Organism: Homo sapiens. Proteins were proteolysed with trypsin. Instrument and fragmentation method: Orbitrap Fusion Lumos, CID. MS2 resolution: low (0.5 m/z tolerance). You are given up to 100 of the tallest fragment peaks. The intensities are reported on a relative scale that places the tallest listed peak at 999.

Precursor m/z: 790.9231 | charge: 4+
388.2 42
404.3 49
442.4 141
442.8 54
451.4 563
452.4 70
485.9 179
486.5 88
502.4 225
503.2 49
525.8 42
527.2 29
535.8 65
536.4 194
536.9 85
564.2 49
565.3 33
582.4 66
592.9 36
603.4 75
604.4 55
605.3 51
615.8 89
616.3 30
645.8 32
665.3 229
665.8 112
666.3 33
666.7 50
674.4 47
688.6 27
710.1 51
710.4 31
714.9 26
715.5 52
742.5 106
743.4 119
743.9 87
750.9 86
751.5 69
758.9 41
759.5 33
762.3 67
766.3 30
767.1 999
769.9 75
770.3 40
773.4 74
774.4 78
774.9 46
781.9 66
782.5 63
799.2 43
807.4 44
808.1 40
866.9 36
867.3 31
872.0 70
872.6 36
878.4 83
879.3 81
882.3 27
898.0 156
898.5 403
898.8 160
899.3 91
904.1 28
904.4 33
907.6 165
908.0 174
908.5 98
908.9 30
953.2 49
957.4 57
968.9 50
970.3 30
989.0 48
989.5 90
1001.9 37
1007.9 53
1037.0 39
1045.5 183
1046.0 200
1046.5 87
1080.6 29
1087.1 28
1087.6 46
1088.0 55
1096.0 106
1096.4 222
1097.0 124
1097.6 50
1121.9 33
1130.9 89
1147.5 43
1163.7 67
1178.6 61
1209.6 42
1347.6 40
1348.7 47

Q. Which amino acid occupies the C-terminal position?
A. Lysine, written K.

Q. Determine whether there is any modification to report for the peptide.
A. Yes. Mods: a TMTpro tag on the N-terminus, a TMTpro tag on K20 and a TMTpro tag on K21.

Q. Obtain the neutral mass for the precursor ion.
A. In daltons, 3159.663, from (m/z − 1.00728) × 4.

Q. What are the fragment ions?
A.
mz,ion
442.4,y2²⁺
451.4,y1
452.4,y1 M+1
485.9,y3²⁺
536.4,y4²⁺
665.3,b10-H2O²⁺
743.4,y8²⁺
773.4,b4-H2O
878.4,b5
898.5,y11-H2O²⁺
908.0,y11²⁺
1046.0,b17²⁺
1096.4,b18²⁺
1147.5,b8
1347.6,b10

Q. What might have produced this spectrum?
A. [+304.2071]-NNEESPTATVAEQGEDITSK[+304.2071]K[+304.2071] (99%)

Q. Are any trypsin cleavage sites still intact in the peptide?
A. The sequence shows 1: after K20.

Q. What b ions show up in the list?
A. b5, b8, b10, b17 and b18.

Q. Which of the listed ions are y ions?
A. y1, y2, y3, y4, y8 and y11.

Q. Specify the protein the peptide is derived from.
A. Peptidyl-prolyl cis-trans isomerase FKBP5 (FKBP5, Q13451), residues 9 to 29.